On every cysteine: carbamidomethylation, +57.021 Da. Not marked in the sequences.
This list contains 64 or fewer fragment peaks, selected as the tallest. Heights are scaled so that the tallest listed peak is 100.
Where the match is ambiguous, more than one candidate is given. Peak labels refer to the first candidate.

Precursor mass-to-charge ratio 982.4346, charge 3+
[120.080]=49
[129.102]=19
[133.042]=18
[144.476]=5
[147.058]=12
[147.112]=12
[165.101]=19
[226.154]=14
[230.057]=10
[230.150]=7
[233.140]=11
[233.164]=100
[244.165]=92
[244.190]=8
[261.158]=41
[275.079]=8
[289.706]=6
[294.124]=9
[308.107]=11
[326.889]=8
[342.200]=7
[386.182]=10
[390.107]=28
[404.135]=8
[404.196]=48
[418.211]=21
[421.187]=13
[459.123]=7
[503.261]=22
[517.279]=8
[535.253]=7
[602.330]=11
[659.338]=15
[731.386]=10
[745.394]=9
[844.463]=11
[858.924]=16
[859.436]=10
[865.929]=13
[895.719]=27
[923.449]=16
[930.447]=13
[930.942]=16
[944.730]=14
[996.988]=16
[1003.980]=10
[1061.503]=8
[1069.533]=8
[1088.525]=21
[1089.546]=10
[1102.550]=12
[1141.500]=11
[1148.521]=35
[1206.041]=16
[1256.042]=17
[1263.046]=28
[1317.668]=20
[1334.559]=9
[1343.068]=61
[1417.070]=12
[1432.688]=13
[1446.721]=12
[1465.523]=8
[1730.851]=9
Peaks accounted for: no ion series assigned
First choice: not identified

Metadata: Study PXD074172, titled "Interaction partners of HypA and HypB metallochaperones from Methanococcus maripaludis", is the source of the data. Source organism: Methanococcus maripaludis. Experimental condition: material: Strep-Tactin affinity-purified protein complexes. Peptides were generated by digestion with trypsin. Measurements were performed with Orbitrap Fusion Lumos as the instrument.